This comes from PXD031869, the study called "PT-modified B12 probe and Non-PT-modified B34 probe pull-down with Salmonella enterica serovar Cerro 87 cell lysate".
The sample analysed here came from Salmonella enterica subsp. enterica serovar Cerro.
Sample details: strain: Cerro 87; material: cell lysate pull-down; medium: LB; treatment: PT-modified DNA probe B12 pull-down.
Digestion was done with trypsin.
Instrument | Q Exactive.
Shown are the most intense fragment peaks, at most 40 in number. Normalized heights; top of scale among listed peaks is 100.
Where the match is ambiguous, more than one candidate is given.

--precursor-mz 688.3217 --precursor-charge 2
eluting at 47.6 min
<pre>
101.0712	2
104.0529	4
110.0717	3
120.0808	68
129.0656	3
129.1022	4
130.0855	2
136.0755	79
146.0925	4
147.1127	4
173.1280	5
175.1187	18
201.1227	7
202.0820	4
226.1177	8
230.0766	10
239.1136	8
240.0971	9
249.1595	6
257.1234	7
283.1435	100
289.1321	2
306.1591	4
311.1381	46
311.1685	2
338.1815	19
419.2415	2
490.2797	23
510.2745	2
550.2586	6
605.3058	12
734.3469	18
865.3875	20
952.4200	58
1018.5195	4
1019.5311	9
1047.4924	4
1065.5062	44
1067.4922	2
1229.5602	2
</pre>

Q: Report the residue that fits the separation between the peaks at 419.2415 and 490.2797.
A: A residue mass of 71.0371, that of alanine (A), matches the observed gap of 71.0382.

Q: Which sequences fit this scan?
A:
* FYLSMEDALMR (99%)

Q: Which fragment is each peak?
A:
- 283.1435: a2+
- 136.0755: Y immonium
- 120.0808: F immonium
- 952.4200: y8+
- 311.1381: b2+
- 1065.5062: y9+
- 490.2797: y4+
- 865.3875: y7+
- 175.1187: y1+
- 734.3469: y6+
- 605.3058: y5+
- 201.1227: int(LS)
- 173.1280: int(LS-CO)
- 104.0529: M immonium
- 1047.4924: y9-H2O+
- 306.1591: y2+
- 419.2415: y3+
- 289.1321: y2-NH3+

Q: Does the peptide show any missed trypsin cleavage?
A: Missed cleavages: none.

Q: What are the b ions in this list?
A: b2.